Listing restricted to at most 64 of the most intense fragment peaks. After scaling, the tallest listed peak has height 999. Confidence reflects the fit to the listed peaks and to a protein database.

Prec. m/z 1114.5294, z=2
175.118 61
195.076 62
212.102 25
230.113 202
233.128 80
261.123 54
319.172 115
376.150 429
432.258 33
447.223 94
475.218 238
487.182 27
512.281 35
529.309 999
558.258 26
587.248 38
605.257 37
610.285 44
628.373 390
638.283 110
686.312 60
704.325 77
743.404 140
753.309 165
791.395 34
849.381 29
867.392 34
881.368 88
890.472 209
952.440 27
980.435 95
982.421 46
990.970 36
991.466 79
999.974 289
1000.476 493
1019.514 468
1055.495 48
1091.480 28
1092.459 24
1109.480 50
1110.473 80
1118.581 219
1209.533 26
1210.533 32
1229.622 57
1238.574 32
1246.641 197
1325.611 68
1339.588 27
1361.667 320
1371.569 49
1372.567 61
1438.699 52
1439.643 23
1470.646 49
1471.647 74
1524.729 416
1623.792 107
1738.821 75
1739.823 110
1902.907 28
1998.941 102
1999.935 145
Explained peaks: {"y1": 175.12, "y3": 319.17, "y4": 432.26, "y5": 529.31, "y6": 628.37, "y7": 743.40, "y8": 890.47, "y9": 1019.51, "y10": 1118.58, "y11": 1246.64, "y12": 1361.67, "y13": 1524.73, "y14": 1623.79, "y15": 1738.82, "y17": 1998.94, "y17^2": 999.97, "b2": 230.11, "b5": 605.26, "b6": 704.33, "b7": 867.39, "b8": 982.42, "b9": 1110.47, "b10": 1209.53, "y5-17": 512.28, "y11-17": 1229.62, "y17-18^2": 990.97, "y17-17^2": 991.47, "y18-17^2": 1055.50, "b2-18": 212.10, "b5-18": 587.25, "b6-18": 686.31, "b7-18": 849.38, "b9-18": 1092.46, "internal-PY-28": 233.13, "internal-PY": 261.12, "internal-PYD": 376.15, "internal-PYDV": 475.22, "internal-PYDVY": 638.28, "internal-PYDVYD": 753.31, "y17^2 iso1": 1000.48, "b10 iso1": 1210.53, "y15 iso1": 1739.82, "y17 iso1": 1999.94}
Sequence: TQPYDVYDQVEFDVPIGSR 0.99
Modifications: none | Chemical formula: C100H146N24O34 | Explained intensity: 87% | Neutral mass: 2227.044 Da

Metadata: Organism(s): Sus scrofa. Conditions of this sample: material: vocal fold; treatment: native (not decellularized). The proteins underwent trypsin digestion. The instrument used was Orbitrap Fusion.